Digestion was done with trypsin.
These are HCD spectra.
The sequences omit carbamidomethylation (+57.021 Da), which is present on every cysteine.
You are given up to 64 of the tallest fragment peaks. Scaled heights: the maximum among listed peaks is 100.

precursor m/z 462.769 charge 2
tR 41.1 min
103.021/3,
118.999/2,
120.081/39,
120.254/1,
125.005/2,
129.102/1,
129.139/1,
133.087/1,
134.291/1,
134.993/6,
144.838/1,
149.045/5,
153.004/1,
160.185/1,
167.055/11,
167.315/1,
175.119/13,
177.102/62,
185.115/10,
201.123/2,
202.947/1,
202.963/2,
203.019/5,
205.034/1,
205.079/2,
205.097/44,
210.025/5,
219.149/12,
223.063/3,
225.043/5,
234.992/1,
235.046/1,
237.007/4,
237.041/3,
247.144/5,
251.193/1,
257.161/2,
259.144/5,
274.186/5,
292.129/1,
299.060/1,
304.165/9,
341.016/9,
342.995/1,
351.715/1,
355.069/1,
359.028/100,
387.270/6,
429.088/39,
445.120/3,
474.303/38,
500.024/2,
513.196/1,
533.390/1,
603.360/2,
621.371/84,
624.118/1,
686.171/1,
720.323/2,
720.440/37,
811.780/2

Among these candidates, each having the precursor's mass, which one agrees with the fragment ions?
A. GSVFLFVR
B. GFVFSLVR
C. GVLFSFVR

Select B (GFVFSLVR). Matched ions (b and y): 2 for A, 8 for B and 2 for C.

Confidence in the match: high
Annotated peaks: 120.081 [immonium F] | 175.119 [y1] | 177.102 [a2] | 201.123 [internal SL] | 205.097 [b2] | 219.149 [internal FV-CO] | 247.144 [internal FV] | 257.161 [y2-NH3] | 274.186 [y2] | 304.165 [b3] | 351.715 [y6-H2O++] | 387.270 [y3] | 474.303 [y4] | 603.360 [y5-H2O] | 621.371 [y5] | 720.440 [y6]